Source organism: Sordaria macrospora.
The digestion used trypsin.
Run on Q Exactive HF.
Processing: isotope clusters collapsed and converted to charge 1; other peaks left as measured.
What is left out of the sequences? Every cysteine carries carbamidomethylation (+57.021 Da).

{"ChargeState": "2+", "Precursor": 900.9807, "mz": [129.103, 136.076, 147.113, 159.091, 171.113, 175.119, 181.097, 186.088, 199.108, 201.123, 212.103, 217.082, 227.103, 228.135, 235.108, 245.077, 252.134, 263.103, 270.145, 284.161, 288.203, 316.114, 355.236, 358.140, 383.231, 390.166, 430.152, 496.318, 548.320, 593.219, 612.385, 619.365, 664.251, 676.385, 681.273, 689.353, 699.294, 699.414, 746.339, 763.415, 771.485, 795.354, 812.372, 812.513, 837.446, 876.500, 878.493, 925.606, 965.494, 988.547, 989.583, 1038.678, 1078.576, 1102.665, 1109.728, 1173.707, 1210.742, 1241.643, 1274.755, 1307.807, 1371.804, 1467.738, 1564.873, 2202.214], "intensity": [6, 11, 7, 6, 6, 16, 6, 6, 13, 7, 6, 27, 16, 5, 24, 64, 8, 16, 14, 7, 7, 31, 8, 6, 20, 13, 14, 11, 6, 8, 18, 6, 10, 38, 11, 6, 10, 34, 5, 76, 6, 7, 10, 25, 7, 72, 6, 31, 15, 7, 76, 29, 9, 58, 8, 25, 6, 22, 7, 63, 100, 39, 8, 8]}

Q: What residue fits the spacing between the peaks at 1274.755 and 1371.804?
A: The spacing comes out at 97.049. That corresponds to proline (P), residue mass 97.053.

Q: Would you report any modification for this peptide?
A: Yes - oxidation on M14.

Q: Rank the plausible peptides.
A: DEANPTALLLSGAM(+15.99)LLR (99%)

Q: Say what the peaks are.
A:
mz,ion
171.11,int PT-CO
175.12,y1
181.10,int PT-H2O
186.09,int AN
199.11,int PT
201.12,int LS
212.10,int NP
217.08,a2
245.08,b2
252.13,int PTA-H2O
270.15,int PTA
288.20,y2
316.11,b3
383.23,int PTAL
430.15,b4
548.32,y4
612.39,y6-CH4SO
619.37,y5
676.39,y6
699.29,b7
699.41,y7-CH4SO
763.42,y7
795.35,b8-NH3
812.37,b8
876.50,y8
989.58,y9
1102.67,y10
1173.71,y11
1274.76,y12
1307.81,y13-CH4SO
1371.80,y13

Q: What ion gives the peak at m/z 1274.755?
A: What appears at m/z 1274.755 is y12, namely the last 12 residues (TALLLSGAMLLR), charge 1+.

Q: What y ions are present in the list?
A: y1, y2, y4, y5, y6, y7, y8, y9, y10, y11, y12 and y13.

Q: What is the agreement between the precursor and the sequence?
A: Calculated m/z: 900.9798; error: +1.0 ppm.

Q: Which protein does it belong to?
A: Isocitrate dehydrogenase [NAD] subunit 1, mitochondrial (SMACR_01458, A0A8S8ZN47), residues 319 to 335.